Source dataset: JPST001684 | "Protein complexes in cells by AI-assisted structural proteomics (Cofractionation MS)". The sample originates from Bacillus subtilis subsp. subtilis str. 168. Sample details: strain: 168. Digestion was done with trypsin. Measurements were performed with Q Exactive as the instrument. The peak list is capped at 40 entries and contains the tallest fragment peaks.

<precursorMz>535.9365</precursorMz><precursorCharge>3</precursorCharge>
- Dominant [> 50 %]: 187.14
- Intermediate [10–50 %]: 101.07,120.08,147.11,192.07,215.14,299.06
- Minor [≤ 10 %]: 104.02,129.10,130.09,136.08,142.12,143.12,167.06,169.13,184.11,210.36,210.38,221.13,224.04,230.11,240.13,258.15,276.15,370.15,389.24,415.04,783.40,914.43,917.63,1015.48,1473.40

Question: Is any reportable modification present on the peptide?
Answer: None to report.

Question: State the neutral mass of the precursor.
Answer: A neutral mass of 1604.788 Da follows from (m/z − 1.00728) × 3.

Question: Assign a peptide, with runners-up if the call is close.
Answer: TIAGTFTMHQELEK
Confidence: 0.99

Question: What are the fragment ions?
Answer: immonium Q (101.07) | immonium F (120.08) | y1-H2O+ (129.10) | y1-NH3+ (130.09) | y1+ (147.11) | a2+ (187.14) | b2+ (215.14) | int(AGT) (230.11) | y2-H2O+ (258.15) | y2+ (276.15) | y3+ (389.24) | y6+ (783.40) | y7+ (914.43) | y8+ (1015.48)

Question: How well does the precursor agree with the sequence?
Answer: From the calculated m/z, 535.9362, an error of +0.5 ppm follows.

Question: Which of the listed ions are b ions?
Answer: b2.

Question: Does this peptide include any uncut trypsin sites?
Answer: No site was missed.